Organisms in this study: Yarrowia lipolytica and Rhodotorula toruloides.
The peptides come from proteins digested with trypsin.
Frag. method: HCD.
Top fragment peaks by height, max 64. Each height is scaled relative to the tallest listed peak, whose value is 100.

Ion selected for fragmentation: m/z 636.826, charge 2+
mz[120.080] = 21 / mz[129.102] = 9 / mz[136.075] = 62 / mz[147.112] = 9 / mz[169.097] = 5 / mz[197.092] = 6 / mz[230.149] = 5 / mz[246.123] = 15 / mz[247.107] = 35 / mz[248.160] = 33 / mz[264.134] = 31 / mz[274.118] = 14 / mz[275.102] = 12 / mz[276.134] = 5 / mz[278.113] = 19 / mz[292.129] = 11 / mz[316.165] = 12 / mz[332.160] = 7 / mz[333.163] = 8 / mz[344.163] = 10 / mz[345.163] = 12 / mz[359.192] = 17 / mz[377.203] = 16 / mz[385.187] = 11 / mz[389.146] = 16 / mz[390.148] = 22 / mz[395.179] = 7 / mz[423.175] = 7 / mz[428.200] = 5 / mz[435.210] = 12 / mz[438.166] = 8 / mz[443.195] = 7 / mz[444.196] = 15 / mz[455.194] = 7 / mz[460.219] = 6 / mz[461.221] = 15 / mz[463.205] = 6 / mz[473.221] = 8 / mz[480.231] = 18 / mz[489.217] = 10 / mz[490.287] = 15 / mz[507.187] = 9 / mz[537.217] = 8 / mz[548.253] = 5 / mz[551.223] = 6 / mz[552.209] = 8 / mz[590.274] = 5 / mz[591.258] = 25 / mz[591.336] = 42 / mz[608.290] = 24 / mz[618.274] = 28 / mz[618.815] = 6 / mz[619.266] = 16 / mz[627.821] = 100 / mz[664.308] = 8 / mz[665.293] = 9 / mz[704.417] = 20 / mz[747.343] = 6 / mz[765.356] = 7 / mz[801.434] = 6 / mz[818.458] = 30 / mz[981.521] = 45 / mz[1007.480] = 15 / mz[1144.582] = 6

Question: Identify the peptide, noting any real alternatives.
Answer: QYYNITIETK
Assignment confidence: 0.99

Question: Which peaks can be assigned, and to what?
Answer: y1 147.112 | y2 248.160 | y3 377.203 | y4 490.287 | y5 591.336 | y6 704.417 | y7 818.458 | y8 981.521 | y9 1144.582 | b2 292.129 | b3 455.194 | y1-18 129.102 | y2-18 230.149 | y3-18 359.192 | y7-17 801.434 | b2-18 274.118 | b2-17 275.102 | b3-17 438.166 | b4-18 551.223 | b4-17 552.209 | b5-18 664.308 | b5-17 665.293 | b6-18 765.356 | b8-18 1007.480 | a2 264.134 | p-18^2+ 627.821 | int. YN 278.113 | Imm-Y 136.075